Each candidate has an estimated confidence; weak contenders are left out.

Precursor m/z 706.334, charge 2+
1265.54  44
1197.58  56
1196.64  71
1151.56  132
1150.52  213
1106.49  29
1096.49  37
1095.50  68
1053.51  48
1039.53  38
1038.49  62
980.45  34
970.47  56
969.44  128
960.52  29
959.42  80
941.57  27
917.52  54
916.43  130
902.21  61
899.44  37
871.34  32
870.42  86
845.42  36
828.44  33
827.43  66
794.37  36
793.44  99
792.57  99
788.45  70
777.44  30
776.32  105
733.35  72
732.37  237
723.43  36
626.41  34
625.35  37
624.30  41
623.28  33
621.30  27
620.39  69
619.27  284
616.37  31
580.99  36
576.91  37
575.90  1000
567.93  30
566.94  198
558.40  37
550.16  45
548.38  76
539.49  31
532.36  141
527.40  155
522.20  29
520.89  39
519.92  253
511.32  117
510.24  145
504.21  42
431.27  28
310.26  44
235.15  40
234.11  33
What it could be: {"NFPHQYDSYLK": 0.99}
PTMs: none | Formula: C66H90N16O19 | Calculated mass: 1410.6568 Da | Intensity explained: 42% | Bonds covered: 6 of 10 | Source protein: nitrite reductase (cytochrome; ammonia-forming) (B9G79_05130, A0A1Z3N6A3) | Protein's organism: Bdellovibrio bacteriovorus | Order not shown by the fragments: N1-F2, Y6-D7, S8-L10
Ions assigned:
510.24: y4
788.45: y6
916.43: y7
1053.51: y8
527.40: y8²⁺
1150.52: y9
575.90: y9²⁺
624.30: b5
902.21: b7
1265.54: b10
899.44: y7-NH3
566.94: y9-H2O²⁺
234.11: a2
917.52: y7+i
1151.56: y9+i

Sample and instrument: Sample conditions: organism: Bdellovibrio bacteriovorus; material: cells; extract: sucrose gradient top fraction (soluble cytosolic proteins); method: LTQ Orbitrap Velos, CID, 120 min stepped gradient. enzyme=trypsin. Peptides were fragmented with CID. Fragments were measured at unit resolution, so match them within 0.5 m/z.